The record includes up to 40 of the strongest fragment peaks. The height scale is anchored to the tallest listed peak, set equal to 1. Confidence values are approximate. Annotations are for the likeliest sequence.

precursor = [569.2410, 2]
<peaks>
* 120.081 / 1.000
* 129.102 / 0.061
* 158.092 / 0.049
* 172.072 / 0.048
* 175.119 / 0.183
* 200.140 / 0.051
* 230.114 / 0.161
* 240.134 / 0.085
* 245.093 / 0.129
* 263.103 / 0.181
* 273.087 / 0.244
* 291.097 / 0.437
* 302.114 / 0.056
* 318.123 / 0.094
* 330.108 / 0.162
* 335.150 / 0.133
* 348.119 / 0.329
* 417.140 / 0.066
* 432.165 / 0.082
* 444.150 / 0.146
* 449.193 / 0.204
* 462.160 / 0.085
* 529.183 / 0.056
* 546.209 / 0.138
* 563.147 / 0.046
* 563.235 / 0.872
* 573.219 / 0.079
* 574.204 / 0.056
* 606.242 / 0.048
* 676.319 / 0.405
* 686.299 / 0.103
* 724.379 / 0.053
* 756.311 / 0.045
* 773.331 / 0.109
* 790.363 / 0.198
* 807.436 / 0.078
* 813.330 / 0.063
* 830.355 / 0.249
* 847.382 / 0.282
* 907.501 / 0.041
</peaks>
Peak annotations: 175.119 y1; 335.150 y2; 449.193 y3; 563.235 y4; 676.319 y5; 790.363 y6; 847.382 y7; 291.097 b2; 348.119 b3; 462.160 b4; 158.092 y1-17; 318.123 y2-17; 432.165 y3-17; 546.209 y4-17; 773.331 y6-17; 830.355 y7-17; 273.087 b2-18; 330.108 b3-18; 444.150 b4-18; 263.103 a2; 172.072 internal-GN; 120.081 F immonium
Peptide candidates: {"[+27.9949]-DFGNINNC[+57.0215]R": "90%"}
Formula: C45H68N16O17S
Calculated monoisotopic mass: 1136.4669 Da
Precursor mass error: +0.5 ppm
Explained intensity: 82%
Bond coverage: 7 of 8
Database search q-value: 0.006
From protein: Solute carrier family 15 member 3 (SLC15A3, Q8IY34)
Neutral mass: 1136.467 Da
Order not shown by the fragments: D1-F2

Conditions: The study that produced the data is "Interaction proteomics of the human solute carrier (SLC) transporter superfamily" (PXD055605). Organism(s): Homo sapiens. The sample: strain: HEK 293 Jump In T-REx; material: cells; genotype: overexpression of strep-HA-tagged SLC15A3; treatment: doxycycline induction; dose: 1 µg/mL doxycycline; time: 24 h induction; medium: high-glucose DMEM with 10% FBS; extract: StrepTactin affinity purification. enzyme=trypsin. Acquisition: HCD on Q Exactive.